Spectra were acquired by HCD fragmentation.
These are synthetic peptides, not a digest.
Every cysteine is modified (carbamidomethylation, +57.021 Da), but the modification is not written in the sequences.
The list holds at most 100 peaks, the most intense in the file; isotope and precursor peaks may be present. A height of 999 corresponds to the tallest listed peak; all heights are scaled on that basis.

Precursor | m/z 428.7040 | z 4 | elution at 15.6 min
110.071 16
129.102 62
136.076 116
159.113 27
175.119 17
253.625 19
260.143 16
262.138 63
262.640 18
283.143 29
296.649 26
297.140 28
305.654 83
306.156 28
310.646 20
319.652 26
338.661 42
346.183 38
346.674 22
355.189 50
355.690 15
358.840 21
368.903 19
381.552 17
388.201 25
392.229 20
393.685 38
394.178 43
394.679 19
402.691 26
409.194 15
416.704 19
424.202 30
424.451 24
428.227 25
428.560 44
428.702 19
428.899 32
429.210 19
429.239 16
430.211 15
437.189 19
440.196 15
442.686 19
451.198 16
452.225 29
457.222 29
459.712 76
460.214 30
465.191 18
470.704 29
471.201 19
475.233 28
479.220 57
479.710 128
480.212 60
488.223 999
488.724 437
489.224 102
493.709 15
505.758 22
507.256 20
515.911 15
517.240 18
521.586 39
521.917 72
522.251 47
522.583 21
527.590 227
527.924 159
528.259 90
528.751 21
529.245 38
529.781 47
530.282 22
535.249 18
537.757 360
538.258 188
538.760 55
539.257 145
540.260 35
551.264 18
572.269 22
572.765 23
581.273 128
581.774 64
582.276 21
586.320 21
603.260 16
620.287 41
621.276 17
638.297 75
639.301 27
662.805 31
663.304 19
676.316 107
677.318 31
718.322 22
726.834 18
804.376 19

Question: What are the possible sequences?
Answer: MKQYSVGNQHSNYR, 99%

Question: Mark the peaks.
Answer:
- 110.071: immonium H
- 136.076: immonium Y
- 175.119: y1
- 260.143: b2
- 310.646: b5-18^2
- 319.652: b5^2
- 338.661: y5^2
- 358.840: y9^3
- 388.201: b3
- 393.685: y6-18^2
- 394.178: y6-17^2
- 394.679: y6-17^2 13C
- 402.691: y6^2
- 424.202: precursor-18^4
- 424.451: precursor-17^4
- 428.702: precursor^4
- 437.189: int. GNQH
- 451.198: y7-17^2
- 452.225: y3
- 459.712: y7^2
- 460.214: y7^2 13C
- 479.220: y8-18^2
- 479.710: y8-17^2
- 480.212: y8-17^2 13C
- 488.223: y8^2
- 488.724: y8^2 13C
- 489.224: y8^2 13C2
- 507.256: int. KQYS
- 527.590: y13^3
- 527.924: y13^3 13C
- 528.259: y13^3 13C2
- 528.751: y9-18^2
- 529.245: y9-17^2
- 537.757: y9^2
- 538.258: y9^2 13C
- 538.760: y9^2 13C2
- 551.264: b4
- 572.269: y10-18^2
- 572.765: y10-17^2
- 581.273: y10^2
- 581.774: y10^2 13C
- 582.276: y10^2 13C2
- 620.287: b5-18
- 621.276: b5-17
- 638.297: b5
- 639.301: b5 13C
- 662.805: y11^2
- 663.304: y11^2 13C
- 676.316: y5
- 677.318: y5 13C
- 718.322: y12-17^2
- 726.834: y12^2
- 804.376: y6

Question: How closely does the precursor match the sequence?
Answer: With a calculated m/z of 428.7047, the error comes to -1.6 ppm.

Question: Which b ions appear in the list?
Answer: b2, b3, b4 and b5.

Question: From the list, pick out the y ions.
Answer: y1, y3, y5, y6, y7, y8, y9, y10, y11, y12 and y13.

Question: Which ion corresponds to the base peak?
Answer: The peak at m/z 488.223 comes from y8^2, that is, the last 8 residues (GNQHSNYR), charge 2+.